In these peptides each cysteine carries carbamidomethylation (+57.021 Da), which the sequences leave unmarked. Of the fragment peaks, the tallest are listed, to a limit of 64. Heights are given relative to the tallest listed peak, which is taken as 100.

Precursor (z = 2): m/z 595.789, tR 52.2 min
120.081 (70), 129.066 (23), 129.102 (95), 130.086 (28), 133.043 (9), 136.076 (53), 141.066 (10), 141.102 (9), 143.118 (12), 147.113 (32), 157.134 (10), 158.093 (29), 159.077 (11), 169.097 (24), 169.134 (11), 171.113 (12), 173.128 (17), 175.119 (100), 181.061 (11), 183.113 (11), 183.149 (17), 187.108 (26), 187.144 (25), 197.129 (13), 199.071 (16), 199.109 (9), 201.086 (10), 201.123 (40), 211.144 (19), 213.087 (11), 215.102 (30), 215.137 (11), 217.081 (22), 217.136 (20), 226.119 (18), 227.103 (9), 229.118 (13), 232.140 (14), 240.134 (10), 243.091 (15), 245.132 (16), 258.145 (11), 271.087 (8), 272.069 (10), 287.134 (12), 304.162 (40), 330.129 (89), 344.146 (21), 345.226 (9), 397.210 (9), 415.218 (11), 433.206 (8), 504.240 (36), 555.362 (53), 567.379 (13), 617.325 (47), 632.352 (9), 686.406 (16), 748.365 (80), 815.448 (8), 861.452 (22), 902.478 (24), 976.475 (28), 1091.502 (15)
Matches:
- VDDIMIAEER, 99%
Calculated mass: 1189.5649 Da
Matched intensity: 38%
Protein match: TPR domain protein (TDE_1206, Q73NE7)
Location: 57-66
Species: Treponema denticola
Neutral mass: 1189.563 Da
Order not shown by the fragments: none
Fragment annotation: 175.119: y1, 330.129: b3, 748.365: y6, 617.325: y5, 304.162: y2, 504.240: y4, 215.102: b2, 158.093: y1-NH3, 976.475: y8, 187.108: a2, 861.452: y7, 344.146: DDI internal, 1091.502: y9, 287.134: y2-NH3, 433.206: y3

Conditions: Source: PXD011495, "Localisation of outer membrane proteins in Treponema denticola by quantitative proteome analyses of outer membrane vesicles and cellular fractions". Sample species: Treponema denticola ATCC 35405. The sample: strain: ATCC 35405. For digestion, trypsin was used. Source instrument: Q Exactive.